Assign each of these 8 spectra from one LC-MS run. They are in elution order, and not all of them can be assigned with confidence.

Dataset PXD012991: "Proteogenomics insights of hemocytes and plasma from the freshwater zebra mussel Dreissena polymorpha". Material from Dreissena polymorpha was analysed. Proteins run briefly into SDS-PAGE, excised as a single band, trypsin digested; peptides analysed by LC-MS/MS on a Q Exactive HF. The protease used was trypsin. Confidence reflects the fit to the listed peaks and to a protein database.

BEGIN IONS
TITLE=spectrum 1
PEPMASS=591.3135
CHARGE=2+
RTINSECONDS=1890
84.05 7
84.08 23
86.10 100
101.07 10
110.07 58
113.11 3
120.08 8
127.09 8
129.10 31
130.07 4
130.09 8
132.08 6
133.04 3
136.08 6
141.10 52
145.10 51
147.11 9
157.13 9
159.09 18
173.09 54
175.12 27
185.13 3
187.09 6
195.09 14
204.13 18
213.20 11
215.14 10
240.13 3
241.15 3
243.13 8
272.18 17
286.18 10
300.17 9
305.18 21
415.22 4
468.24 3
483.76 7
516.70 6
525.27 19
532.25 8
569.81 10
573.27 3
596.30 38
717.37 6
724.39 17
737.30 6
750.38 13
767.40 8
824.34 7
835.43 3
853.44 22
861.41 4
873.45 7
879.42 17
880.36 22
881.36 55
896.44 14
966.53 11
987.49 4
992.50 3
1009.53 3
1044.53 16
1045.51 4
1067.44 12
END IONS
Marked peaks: 147.11 = y1 +K; 204.13 = y2 +G; 305.18 = y3 +T; 468.24 = y4 +Y; 525.27 = y5 +G; 596.30 = y6 +A; 767.40 = y7 +K[+43.0058]; 896.44 = y8 +E; 1009.53 = y9 +I; 173.09 = b2 +TA; 286.18 = b3 +I; 415.22 = b4 +E; 129.10 = y1-H2O; 130.09 = y1-NH3; 750.38 = y7-NH3; 879.42 = y8-NH3; 992.50 = y9-NH3; 145.10 = a2; 157.13 = internal-AI-CO; 185.13 = internal-AI; 215.14 = internal-IE-CO; 243.13 = internal-IE; 84.05 = immonium E-H2O; 84.08 = immonium K-NH3; 86.10 = immonium L/I; 136.08 = immonium Y
Leading candidate: TAIEK[+43.0058]AGYTGK
Chance of being right: 90%
Elemental formula: C51H84N14O18
Calculated mass: 1180.6088 Da

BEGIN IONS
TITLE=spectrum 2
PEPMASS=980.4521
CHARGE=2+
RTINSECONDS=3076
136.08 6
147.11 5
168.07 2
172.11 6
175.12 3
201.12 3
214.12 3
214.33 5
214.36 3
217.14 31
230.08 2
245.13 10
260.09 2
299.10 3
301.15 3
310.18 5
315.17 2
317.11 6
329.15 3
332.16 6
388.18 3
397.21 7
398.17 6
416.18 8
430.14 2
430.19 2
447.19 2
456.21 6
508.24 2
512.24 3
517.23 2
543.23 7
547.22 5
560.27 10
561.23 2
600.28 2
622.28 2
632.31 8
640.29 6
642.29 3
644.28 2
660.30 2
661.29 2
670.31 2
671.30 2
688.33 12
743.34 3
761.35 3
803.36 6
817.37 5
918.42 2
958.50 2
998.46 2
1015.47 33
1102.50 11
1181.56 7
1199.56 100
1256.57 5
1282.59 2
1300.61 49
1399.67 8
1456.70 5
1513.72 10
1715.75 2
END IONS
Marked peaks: 147.11 = y1 +K; 310.18 = y2 +Y; 397.21 = y3 +S; 560.27 = y4 +Y; 688.33 = y5 +Q; 817.37 = y6 +E; 918.42 = y7 +T; 1015.47 = y8 +P; 1102.50 = y9 +S; 1199.56 = y10 +P; 600.28 = y10 2+; 1300.61 = y11 +T; 1399.67 = y12 +V; 1456.70 = y13 +G; 1513.72 = y14 +G; 447.19 = b4; 561.23 = b6 +GG; 660.30 = b7 +V; 761.35 = b8 +T; 671.30 = y5-NH3; 998.46 = y8-NH3; 1181.56 = y10-H2O; 1282.59 = y11-H2O; 543.23 = b6-H2O; 642.29 = b7-H2O; 743.34 = b8-H2O; 632.31 = a7; 201.12 = internal-VT; 214.12 = internal-GGV; 315.17 = internal-GGVT; 456.21 = internal-PTEQ; 512.24 = internal-PSPTE; 640.29 = internal-PSPTEQ; 136.08 = immonium Y
Leading candidate: M[+15.9949]LS[+27.9949]AGGVTPSPTEQYSYK
Chance of being right: 80%
Alternatives: [+27.9949]-M[+15.9949]LSAGGVTPSPTEQYSYK, 5%
Positional isomers that this scan does not fully resolve.

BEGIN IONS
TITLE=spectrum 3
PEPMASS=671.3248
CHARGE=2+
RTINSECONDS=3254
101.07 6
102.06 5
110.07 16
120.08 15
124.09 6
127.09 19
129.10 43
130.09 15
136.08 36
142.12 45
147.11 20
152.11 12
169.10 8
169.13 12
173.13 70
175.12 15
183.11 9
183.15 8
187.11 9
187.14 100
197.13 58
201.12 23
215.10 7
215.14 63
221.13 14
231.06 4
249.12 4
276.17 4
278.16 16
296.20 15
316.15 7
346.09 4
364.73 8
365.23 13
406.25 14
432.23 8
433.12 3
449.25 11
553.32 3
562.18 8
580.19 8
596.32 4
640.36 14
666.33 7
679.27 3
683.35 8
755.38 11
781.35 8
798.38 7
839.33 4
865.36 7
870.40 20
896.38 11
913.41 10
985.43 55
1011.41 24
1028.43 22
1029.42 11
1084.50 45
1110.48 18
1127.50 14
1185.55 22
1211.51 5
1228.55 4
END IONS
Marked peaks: 147.11 = y1 +K; 278.16 = y2 +M; 449.25 = y3 +K[+43.0058]; 596.32 = y4 +F; 683.35 = y5 +S; 798.38 = y6 +D; 913.41 = y7 +D; 1028.43 = y8 +D; 1127.50 = y9 +V; 1228.55 = y10 +T; 215.14 = b2 +IT; 129.10 = y1-H2O; 130.09 = y1-NH3; 432.23 = y3-NH3; 666.33 = y5-NH3; 781.35 = y6-NH3; 896.38 = y7-NH3; 1011.41 = y8-NH3; 1110.48 = y9-NH3; 197.13 = b2-H2O; 296.20 = b3-H2O; 187.14 = a2; 173.13 = internal-TV-CO; 183.11 = internal-TV-H2O; 187.11 = internal-VD-CO; 201.12 = internal-TV; 215.10 = internal-VD; 231.06 = internal-DD; 316.15 = internal-TVD; 346.09 = internal-DDD; 433.12 = internal-DDDS; 120.08 = immonium F
Leading candidate: ITVDDDSFK[+43.0058]MK
Chance of being right: 90%
Elemental formula: C57H92N14O21S
Calculated mass: 1340.6282 Da

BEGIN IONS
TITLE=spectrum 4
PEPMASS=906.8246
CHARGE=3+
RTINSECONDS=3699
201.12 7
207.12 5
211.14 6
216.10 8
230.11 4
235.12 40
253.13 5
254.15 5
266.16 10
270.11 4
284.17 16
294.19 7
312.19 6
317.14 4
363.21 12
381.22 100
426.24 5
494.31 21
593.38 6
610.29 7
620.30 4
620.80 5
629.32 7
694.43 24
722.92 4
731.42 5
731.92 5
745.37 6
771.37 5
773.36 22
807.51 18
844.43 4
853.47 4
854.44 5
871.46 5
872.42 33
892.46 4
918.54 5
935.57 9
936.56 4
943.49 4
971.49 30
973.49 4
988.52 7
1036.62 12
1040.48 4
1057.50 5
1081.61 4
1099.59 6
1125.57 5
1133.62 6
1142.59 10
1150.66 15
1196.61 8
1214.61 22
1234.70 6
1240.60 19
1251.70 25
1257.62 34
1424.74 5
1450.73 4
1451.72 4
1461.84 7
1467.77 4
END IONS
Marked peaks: 284.17 = y2 +HK; 381.22 = y3 +P; 494.31 = y4 +I; 593.38 = y5 +V; 694.43 = y6 +T; 807.51 = y7 +I; 935.57 = y8 +Q; 1036.62 = y9 +T; 1150.66 = y10 +N; 1251.70 = y11 +T; 1461.84 = y13 +PL; 731.42 = y13 2+; 201.12 = b2 +VT; 610.29 = b7; 773.36 = b8 +Y; 872.42 = b9 +V; 971.49 = b10 +V; 1142.59 = b11 +K[+43.0058]; 1257.62 = b12 +D; 629.32 = b12 2+; 1467.77 = b14 +PL; 892.46 = b17 2+ +TNT; 266.16 = y2-H2O; 363.21 = y3-H2O; 918.54 = y8-NH3; 1133.62 = y10-NH3; 722.92 = y13-NH3 2+; 254.15 = b3-H2O; 1125.57 = b11-NH3; 1240.60 = b12-NH3; 620.80 = b12-NH3 2+; 1450.73 = b14-NH3; 745.37 = a8; 844.43 = a9; 207.12 = internal-PH-CO; 211.14 = internal-PL; 216.10 = internal-TN; 230.11 = internal-TQ; 235.12 = internal-PH; 312.19 = internal-PLT; 317.14 = internal-TNT; 426.24 = internal-PLTN; 731.92 = y13 2+ isotope
Leading candidate: VTAGGSHYVVK[+43.0058]DPLTNTQITVIPHK
Chance of being right: 90%
Elemental formula: C121H196N34O37
Calculated mass: 2717.4501 Da

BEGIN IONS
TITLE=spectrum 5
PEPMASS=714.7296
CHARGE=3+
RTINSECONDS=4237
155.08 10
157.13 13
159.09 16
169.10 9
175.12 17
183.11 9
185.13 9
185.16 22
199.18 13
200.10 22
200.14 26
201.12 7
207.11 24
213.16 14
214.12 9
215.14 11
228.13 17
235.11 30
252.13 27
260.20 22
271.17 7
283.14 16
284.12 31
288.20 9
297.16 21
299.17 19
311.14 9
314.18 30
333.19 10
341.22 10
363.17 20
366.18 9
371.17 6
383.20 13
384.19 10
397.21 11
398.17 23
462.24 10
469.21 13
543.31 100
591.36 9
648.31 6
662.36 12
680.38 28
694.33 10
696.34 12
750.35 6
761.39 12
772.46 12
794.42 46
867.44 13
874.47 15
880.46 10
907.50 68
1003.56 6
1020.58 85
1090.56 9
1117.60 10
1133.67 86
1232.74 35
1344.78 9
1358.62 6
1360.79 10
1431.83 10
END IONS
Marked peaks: 260.20 = y2 +IK; 543.31 = y5 +PGE; 680.38 = y6 +H; 794.42 = y7 +N; 907.50 = y8 +L; 1020.58 = y9 +I; 1133.67 = y10 +I; 1232.74 = y11 +V; 1360.79 = y12 +Q; 1431.83 = y13 +A; 314.18 = b3 +AAK[+43.0058]; 662.36 = y6-H2O; 1003.56 = y9-NH3; 297.16 = b3-NH3; 384.19 = b4-NH3; 155.08 = internal-PG; 185.16 = internal-VI-CO; 200.10 = internal-AQ; 200.14 = internal-QV-CO; 207.11 = internal-SF-CO; 213.16 = internal-VI; 228.13 = internal-QV; 235.11 = internal-SF; 283.14 = internal-FY-CO; 284.12 = internal-PGE; 299.17 = internal-AQV; 311.14 = internal-FY; 341.22 = internal-QVI; 363.17 = internal-YAQ; 397.21 = internal-PGEI; 462.24 = internal-YAQV; 469.21 = internal-SFYA
Leading candidate: AAK[+43.0058]SFYAQVIILNHPGEIK
Chance of being right: 90%
Elemental formula: C99H156N26O27
Calculated mass: 2141.1633 Da

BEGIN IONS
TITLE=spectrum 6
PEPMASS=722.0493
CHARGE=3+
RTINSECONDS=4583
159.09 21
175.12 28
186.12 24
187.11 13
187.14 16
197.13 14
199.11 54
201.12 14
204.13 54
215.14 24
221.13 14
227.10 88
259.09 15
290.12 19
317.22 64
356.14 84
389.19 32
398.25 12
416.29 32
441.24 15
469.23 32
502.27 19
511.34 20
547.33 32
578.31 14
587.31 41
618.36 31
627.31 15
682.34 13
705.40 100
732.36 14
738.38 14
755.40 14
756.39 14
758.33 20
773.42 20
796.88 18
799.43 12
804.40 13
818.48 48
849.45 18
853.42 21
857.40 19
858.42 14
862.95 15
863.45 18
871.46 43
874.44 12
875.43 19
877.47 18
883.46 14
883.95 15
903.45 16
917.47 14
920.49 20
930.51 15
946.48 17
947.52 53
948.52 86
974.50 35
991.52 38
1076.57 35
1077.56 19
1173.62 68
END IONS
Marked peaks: 204.13 = y2 +GK; 317.22 = y3 +L; 416.29 = y4 +V; 547.33 = y5 +M; 618.36 = y6 +A; 705.40 = y7 +S; 818.48 = y8 +I; 947.52 = y9 +E; 1076.57 = y10 +E; 1173.62 = y11 +P; 587.31 = y11 2+; 773.42 = b7; 920.49 = b8 +F; 991.52 = b9 +A; 186.12 = y2-H2O; 187.11 = y2-NH3; 578.31 = y11-H2O 2+; 738.38 = y14-NH3 2+; 755.40 = b7-H2O; 756.39 = b7-NH3; 903.45 = b8-NH3; 974.50 = b9-NH3; 199.11 = internal-PE-CO; 201.12 = internal-IS; 227.10 = internal-PE; 259.09 = internal-EE; 290.12 = internal-SAM; 356.14 = internal-PEE; 389.19 = internal-SAMV; 469.23 = internal-PEEI
Leading candidate: VKGTDK[+43.0058]TFAPEEISAMVLGK
Chance of being right: 55%
Alternatives: VK[+43.0058]GTDKTFAPEEISAMVLGK, 30%
Positional isomers that this scan does not fully resolve.

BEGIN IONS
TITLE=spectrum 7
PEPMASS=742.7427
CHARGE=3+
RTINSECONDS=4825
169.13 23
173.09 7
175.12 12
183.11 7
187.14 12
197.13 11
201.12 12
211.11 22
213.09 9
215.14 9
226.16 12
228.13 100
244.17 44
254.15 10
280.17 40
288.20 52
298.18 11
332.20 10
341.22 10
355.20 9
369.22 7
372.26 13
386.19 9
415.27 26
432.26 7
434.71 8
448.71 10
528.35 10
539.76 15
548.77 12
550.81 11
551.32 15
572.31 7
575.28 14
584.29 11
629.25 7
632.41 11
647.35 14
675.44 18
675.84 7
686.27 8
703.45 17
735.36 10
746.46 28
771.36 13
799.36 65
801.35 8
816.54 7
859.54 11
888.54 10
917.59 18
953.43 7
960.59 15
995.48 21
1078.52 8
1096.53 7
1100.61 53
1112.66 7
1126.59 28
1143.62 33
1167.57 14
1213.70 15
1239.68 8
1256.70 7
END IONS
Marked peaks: 244.17 = y2 +PK; 415.27 = y3 +K[+43.0058]; 528.35 = y4 +L; 746.46 = y6 +AF; 859.54 = y7 +L; 960.59 = y8 +T; 629.25 = b5; 686.27 = b6 +G; 799.36 = b7 +L; 448.71 = b8 2+ +P; 995.48 = b9 +V; 1096.53 = b10 +T; 548.77 = b10 2+; 1167.57 = b11 +A; 584.29 = b11 2+; 226.16 = y2-H2O; 735.36 = b7-CH4SO; 1078.52 = b10-H2O; 539.76 = b10-H2O 2+; 575.28 = b11-H2O 2+; 771.36 = a7; 280.17 = internal-PVT-H2O; 298.18 = internal-PVT; 332.20 = internal-LAF; 369.22 = internal-PVTA; 432.26 = internal-FLK[+43.0058]
Leading candidate: AC[+57.0215]HLM[+15.9949]GLPVTAVTLAFLK[+43.0058]PK
Chance of being right: 90%
Elemental formula: C101H168N26O26S2
Calculated mass: 2225.2065 Da

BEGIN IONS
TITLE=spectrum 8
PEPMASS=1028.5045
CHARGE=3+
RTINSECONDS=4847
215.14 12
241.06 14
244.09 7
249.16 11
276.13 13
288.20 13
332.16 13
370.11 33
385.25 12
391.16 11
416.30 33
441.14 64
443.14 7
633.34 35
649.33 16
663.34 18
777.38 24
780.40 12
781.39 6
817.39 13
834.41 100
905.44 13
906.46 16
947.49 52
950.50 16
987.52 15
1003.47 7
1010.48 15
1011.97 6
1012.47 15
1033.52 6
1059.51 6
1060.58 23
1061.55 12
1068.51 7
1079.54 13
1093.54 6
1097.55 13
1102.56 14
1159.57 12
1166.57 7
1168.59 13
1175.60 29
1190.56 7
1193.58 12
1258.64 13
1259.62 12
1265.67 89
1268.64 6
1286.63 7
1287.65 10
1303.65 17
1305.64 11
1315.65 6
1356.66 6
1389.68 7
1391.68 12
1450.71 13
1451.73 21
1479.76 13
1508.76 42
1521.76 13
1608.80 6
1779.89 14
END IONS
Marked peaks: 649.33 = y6; 777.38 = y8 +GA; 834.41 = y9 +G; 947.49 = y10 +L; 1060.58 = y11 +L; 1175.60 = y12 +D; 1303.65 = y13 +Q; 987.52 = b8; 1102.56 = b9 +D; 1159.57 = b10 +G; 1258.64 = b11 +V; 1389.68 = b12 +M; 1011.97 = b17 2+; 1068.51 = b18 2+ +L; 817.39 = y9-NH3; 1286.63 = y13-NH3; 781.39 = y15-H2O 2+; 1059.51 = b18-H2O 2+; 391.16 = internal-NEF; 1012.47 = b17 2+ isotope
Leading candidate: KRPLDYVDDGVMNEFQDLLGGASSTAQR isolated at M+1
Chance of being right: 90%
Elemental formula: C131H208N38O46S
Calculated mass: 3081.4826 Da